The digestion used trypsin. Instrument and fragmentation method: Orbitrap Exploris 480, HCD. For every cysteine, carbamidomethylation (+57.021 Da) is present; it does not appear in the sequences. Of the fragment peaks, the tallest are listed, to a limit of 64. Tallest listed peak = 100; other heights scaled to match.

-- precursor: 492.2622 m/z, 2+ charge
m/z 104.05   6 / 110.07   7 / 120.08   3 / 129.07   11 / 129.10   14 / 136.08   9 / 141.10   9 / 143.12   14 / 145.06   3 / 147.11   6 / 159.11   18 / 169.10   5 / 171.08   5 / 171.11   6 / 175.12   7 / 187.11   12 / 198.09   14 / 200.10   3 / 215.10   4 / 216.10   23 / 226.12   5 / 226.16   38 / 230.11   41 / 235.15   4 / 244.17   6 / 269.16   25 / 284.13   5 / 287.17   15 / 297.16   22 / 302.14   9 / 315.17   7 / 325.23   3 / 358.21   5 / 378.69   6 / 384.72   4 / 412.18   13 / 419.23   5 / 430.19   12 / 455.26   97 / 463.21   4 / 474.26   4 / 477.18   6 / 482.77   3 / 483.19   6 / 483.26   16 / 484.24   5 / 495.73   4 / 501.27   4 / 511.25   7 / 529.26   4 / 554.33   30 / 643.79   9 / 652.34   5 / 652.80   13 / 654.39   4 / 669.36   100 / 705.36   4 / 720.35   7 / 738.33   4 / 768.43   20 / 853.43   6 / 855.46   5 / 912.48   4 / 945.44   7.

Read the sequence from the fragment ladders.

From precursor m/z 492.2622 and charge 2+, the neutral mass comes to 982.510 Da.

From a start of water plus a proton (19.018), the y ions read from the C-terminal end:
y2 230.11: +211.09 = a gap that fits N + P (order open)
y3 358.21: +128.10 = K
y4 455.26: +97.05 = P
y5 554.33: +99.07 = V
y6 669.36: +115.03 = D
y7 768.43: +99.07 = V
y8 855.46: +87.03 = S
y9 912.48: +57.02 = G
Delta mass, final y ion to intact peptide (MH+): 71.04 = A

With a proton (1.007) as the starting point, the b ladder from the N-terminus reads:
b 129.07: +128.06 = a gap that fits Q, or A + G (order open)
b 216.10: +87.03 = S
b 315.17: +99.07 = V
b 430.19: +115.02 = D
b 529.26: +99.07 = V

Partial sequence: AGSVDVPK<gap 211.09>.

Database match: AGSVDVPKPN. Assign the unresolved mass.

PN accounts for the 211.09 gap (calc. 211.096).
Calculated mass 982.508 Da; observed 982.510 Da.

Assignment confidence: 0.99
Labelled peaks: 129.07 [b2], 145.06 [GS internal], 159.11 [SV-CO internal], 169.10 [SV-H2O internal], 187.11 [SV internal], 198.09 [b3-H2O], 215.10 [VD internal], 216.10 [b3], 226.16 [PK internal], 230.11 [y2], 284.13 [SVD-H2O internal], 287.17 [a4], 297.16 [b4-H2O], 302.14 [SVD internal], 315.17 [b4], 325.23 [VPK internal], 358.21 [y3], 384.72 [y7++], 412.18 [b5-H2O], 419.23 [y8-H2O++], 430.19 [b5], 455.26 [y4], 501.27 [a6], 511.25 [b6-H2O], 529.26 [b6], 554.33 [y5], 652.34 [y6-NH3], 669.36 [y6], 768.43 [y7], 855.46 [y8], 912.48 [y9]